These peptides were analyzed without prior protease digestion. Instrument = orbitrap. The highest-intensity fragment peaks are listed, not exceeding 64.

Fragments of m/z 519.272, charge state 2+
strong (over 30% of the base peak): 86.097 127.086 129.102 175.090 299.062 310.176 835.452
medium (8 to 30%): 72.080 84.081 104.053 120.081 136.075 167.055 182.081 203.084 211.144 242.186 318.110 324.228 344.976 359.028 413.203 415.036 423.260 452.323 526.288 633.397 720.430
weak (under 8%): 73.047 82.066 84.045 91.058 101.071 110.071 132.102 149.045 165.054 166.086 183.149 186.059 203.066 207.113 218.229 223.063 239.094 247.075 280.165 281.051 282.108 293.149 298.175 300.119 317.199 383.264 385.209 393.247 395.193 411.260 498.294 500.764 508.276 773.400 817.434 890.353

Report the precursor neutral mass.
With 1.00728 as the proton mass, (m/z − 1.00728) × 2 = 1036.529 Da.

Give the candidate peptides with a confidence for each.
AMDSPLLKY (99%)

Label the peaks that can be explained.
182.08 y1, 310.18 y2, 423.26 y3, 633.40 y5, 317.20 y5++, 720.43 y6, 835.45 y7, 203.08 b2, 318.11 b3, 293.15 y2-NH3, 175.09 a2, 280.17 SPL-H2O internal, 282.11 DSP-H2O internal, 298.18 SPL internal, 300.12 DSP internal, 324.23 PLL internal, 411.26 SPLL internal, 413.20 DSPL internal, 452.32 PLLK internal, 84.08 Imm-K-NH3, 86.10 Imm-L/I, 104.05 Imm-M, 136.08 Imm-Y

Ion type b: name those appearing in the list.
b2 and b3.

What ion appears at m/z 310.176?
Ion: y2. m/z: 310.176. Corresponds to the last 2 residues (KY), charge 1+.

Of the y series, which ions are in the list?
y1, y2, y3, y5, y6 and y7.

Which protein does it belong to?
Alpha-soluble NSF attachment protein (NAPA, P54920), residues 192 to 200.